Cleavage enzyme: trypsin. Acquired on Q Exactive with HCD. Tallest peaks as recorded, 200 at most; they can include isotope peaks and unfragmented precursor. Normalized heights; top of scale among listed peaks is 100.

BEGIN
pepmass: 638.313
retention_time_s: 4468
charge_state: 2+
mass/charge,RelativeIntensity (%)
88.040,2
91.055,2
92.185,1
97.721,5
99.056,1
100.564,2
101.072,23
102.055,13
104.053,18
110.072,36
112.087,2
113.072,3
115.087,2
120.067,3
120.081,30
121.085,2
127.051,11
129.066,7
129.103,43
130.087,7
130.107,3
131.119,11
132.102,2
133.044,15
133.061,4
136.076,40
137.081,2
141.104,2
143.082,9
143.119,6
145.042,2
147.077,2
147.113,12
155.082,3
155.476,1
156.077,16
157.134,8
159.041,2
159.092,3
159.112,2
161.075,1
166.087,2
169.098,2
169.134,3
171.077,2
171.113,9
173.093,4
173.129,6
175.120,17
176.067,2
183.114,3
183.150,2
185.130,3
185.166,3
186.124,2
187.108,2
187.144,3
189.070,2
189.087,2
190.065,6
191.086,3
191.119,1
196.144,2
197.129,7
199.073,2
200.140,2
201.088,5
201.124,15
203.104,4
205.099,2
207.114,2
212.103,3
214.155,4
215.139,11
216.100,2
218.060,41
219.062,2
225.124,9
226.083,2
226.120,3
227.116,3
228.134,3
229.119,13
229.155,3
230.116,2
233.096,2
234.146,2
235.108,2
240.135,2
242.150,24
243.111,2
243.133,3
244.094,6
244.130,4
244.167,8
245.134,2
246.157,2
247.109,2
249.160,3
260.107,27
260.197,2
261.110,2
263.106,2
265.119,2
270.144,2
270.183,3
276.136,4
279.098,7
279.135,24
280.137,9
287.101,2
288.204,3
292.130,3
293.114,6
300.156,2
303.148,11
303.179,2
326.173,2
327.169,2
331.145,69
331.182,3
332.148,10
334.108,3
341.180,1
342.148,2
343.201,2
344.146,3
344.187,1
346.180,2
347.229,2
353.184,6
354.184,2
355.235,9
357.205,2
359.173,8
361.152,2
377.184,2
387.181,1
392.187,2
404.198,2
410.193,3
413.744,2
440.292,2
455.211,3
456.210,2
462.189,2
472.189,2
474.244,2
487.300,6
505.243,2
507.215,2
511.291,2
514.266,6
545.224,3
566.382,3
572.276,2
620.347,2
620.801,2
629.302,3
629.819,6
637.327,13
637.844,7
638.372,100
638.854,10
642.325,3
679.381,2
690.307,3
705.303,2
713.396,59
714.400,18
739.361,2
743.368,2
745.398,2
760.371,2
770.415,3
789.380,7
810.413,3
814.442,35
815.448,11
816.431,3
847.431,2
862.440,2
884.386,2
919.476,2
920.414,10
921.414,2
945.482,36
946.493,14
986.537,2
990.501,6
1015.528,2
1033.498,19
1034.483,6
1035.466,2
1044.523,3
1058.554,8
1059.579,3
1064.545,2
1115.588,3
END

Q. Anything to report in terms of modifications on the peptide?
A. Yes, the peptide has carbamidomethylation on C1.

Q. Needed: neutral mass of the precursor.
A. With 1.00728 as the proton mass, (m/z − 1.00728) × 2 = 1274.611 Da.

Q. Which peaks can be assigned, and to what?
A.
175.120: y1+
246.157: y2+
487.300: y4+
713.396: y6+
357.205: y6++
814.442: y7+
945.482: y8+
1115.588: y10+
218.060: b2+
331.145: b3+
462.189: b4+
545.224: b5-H2O+
133.044: a1+
190.065: a2+
303.148: a3+
629.302: p-H2O++
346.180: int. LMT
456.210: int. TPEQ
101.072: imm(Q)
102.055: imm(E)
104.053: imm(M)
112.087: imm(R-NH3)
219.062: b2+ iso1
332.148: b3+ iso1
714.400: y6+ iso1
815.448: y7+ iso1
946.493: y8+ iso1

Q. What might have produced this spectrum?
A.
1. C[Carbamidomethyl]GLMTPEQIAR	probable, 90%

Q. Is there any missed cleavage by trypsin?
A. Missed cleavages: none.

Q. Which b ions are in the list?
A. b2, b3 and b4.